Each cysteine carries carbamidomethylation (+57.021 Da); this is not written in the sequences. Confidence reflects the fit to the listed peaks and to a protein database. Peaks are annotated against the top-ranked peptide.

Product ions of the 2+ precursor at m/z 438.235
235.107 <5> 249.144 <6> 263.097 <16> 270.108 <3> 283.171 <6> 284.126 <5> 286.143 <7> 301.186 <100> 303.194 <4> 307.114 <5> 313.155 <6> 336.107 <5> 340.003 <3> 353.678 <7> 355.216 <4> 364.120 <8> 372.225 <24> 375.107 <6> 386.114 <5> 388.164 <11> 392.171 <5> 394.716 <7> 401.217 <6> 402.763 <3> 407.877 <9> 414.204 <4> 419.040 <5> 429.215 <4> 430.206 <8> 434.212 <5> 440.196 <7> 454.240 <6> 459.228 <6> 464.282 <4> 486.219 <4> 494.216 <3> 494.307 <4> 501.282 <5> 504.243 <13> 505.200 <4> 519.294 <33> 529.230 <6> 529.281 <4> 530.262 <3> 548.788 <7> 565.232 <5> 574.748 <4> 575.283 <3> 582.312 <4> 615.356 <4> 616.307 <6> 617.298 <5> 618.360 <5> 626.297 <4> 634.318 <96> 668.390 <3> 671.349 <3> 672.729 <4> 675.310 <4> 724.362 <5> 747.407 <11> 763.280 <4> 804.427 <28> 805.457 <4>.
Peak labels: y3 at 301.186, y4 at 372.225, b5 at 504.243, y5 at 519.294, b6 at 575.283, y6-H2O at 616.307, y6-NH3 at 617.298, y6 at 634.318, y7 at 747.407, y8 at 804.427
Top candidate: AGLDFAPGK, probability 99%
Mods: none
Molecular formula: C40H62N10O12
Matched intensity: 53%
Taxon: Brucella abortus
Neutral mass: 874.455 Da
Residues whose order the peaks leave open: P7-K9

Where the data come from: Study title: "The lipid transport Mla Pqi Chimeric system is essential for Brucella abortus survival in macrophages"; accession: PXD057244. Organism of origin: Brucella abortus. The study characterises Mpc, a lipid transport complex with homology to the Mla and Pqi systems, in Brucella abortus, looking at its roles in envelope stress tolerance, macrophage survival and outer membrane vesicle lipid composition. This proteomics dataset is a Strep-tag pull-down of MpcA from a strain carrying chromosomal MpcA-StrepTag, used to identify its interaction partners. Sample details: material: cell lysate; extract: Strep-tag affinity pull-down of MpcA (MagStrep XT beads). Protease: trypsin. Source instrument: timsTOF Pro.